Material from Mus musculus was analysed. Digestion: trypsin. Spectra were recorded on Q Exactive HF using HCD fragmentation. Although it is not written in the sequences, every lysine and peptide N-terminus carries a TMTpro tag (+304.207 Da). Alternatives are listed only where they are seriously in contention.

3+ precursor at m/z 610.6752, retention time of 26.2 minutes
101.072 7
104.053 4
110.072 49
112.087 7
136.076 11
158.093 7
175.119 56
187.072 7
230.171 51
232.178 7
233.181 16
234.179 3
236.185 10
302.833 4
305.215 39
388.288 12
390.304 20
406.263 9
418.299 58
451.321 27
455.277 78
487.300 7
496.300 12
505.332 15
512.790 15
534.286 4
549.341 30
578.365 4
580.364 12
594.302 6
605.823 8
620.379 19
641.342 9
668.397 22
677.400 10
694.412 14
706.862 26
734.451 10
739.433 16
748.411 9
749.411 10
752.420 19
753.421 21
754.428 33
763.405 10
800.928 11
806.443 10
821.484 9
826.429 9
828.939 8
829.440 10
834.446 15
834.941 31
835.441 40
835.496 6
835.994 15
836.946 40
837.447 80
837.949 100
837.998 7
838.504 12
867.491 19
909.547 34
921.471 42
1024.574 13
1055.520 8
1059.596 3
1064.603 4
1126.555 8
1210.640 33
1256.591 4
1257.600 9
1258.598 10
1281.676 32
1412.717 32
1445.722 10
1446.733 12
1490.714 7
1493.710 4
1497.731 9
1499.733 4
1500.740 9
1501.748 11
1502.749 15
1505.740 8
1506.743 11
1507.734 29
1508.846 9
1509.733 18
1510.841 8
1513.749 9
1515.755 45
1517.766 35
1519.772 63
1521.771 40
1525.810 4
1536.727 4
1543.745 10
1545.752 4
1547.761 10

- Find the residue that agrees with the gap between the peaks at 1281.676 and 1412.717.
  The gap equals 131.041 and corresponds to methionine (M), which has a residue mass of 131.040.

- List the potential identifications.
  LMAGEDASGSKR
Assignment confidence: 99%

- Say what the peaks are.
  455.277 (y6++), 418.299 (b1+), 175.119 (y1+), 921.471 (b6+), 305.215 (tag ion), 909.547 (y6+), 1210.640 (y9+), 1281.676 (y10+), 1412.717 (y11+), 549.341 (b2+), 706.862 (y11++), 390.304 (a1+), 620.379 (b3+), 512.790 (y7++), 1024.574 (y7+), 838.504 (y5+), 806.443 (b5+), 734.451 (y4-NH3+), 677.400 (b4+), 641.342 (y10++), 821.484 (y5-NH3+), 605.823 (y9++), 112.087 (immonium R-NH3), 158.093 (y1-NH3+), 104.053 (immonium M)